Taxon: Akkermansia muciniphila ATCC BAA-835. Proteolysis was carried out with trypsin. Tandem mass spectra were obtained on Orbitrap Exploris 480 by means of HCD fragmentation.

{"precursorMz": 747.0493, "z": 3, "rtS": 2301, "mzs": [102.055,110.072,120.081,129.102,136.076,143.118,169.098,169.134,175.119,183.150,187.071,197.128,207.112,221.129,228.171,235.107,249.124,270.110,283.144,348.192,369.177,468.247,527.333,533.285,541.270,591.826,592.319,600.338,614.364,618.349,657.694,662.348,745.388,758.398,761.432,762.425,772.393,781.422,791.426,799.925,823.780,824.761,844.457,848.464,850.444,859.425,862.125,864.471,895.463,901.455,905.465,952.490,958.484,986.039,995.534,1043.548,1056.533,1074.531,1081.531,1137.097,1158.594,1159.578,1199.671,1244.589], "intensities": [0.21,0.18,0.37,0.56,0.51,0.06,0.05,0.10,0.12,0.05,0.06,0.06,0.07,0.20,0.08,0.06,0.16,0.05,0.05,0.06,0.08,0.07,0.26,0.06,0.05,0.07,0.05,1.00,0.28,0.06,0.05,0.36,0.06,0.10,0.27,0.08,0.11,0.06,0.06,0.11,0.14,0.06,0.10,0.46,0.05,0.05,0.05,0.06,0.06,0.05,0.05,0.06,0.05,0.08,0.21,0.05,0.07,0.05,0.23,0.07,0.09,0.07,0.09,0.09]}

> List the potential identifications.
{"YGVKGLYNGEYFSFSPAALR": "high, 99%"}

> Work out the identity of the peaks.
imm. E	102.055
imm. F	120.081
imm. Y	136.076
y1	175.119
y5	527.333
b10(2+)	541.270
y6	614.364
y7	761.432
b7	781.422
y8	848.464
y15-NH3(2+)	859.425
b8	895.463
b9	952.490
y9	995.534
b10	1081.531
y10	1158.594
b11	1244.589

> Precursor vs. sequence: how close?
The calculated m/z is 747.0443, so the error is +6.7 ppm.

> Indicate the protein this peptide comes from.
Phospholipid/glycerol acyltransferase (Amuc_0593, B2UPF3), residues 402 to 421.

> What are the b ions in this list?
b7, b8, b9, b10 and b11.